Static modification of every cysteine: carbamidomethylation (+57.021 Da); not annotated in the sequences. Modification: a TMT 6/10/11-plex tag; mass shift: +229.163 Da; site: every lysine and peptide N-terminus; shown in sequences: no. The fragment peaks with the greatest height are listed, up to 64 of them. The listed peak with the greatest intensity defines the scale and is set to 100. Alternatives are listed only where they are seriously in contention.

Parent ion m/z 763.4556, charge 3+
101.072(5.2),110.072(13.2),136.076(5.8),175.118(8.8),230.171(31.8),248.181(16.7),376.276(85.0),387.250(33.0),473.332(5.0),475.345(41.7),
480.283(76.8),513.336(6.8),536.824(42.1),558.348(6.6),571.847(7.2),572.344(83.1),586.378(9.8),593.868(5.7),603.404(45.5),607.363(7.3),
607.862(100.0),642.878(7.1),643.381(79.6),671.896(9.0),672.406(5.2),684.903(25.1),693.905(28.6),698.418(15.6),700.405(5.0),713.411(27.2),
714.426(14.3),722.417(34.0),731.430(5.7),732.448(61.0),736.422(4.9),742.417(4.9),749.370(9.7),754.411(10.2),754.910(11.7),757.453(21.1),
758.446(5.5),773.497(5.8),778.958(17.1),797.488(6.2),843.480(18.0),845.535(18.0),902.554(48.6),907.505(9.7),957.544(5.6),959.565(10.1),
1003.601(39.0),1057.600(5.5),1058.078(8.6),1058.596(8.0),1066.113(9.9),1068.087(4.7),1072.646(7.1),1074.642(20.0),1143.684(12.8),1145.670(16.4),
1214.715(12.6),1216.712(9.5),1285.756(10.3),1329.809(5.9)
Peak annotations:
376.276	y1 +K
475.345	y2 +V
603.404	y3 +Q
732.448	y4 +E
845.535	y5 +L
902.554	y6 +G
1003.601	y7 +T
1074.642	y8 +A
1145.670	y9 +A
1216.712	y10 +A
1329.809	y11 +L
773.497	b3 +KAD
387.250	b3²⁺
959.565	b5 +AD
480.283	b5²⁺
1072.646	b6 +L
536.824	b6²⁺
1143.684	b7 +A
572.344	b7²⁺
1214.715	b8 +A
607.862	b8²⁺
1285.756	b9 +A
643.381	b9²⁺
693.905	b10²⁺ +T
722.417	b11²⁺ +G
778.958	b12²⁺ +L
843.480	b13²⁺ +E
907.505	b14²⁺ +Q
586.378	y3-NH3
684.903	b10-H2O²⁺
713.411	b11-H2O²⁺
757.453	parent-H2O³⁺
101.072	Imm-Q
230.171	intact tag
Ranking:
* KADADLAAATGLEQVK (near certain)
Mods: only the fixed ones; Monoisotopic mass: 2287.3356 Da; Precursor mass error: +4.1 ppm; Cleavages seen: 12 of 15; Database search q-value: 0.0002; Neutral mass: 2287.345 Da

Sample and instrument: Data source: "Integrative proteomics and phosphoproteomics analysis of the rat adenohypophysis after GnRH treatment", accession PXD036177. organism=Rattus norvegicus. Protease: trypsin. Instrument = Q Exactive HF; fragmentation = HCD.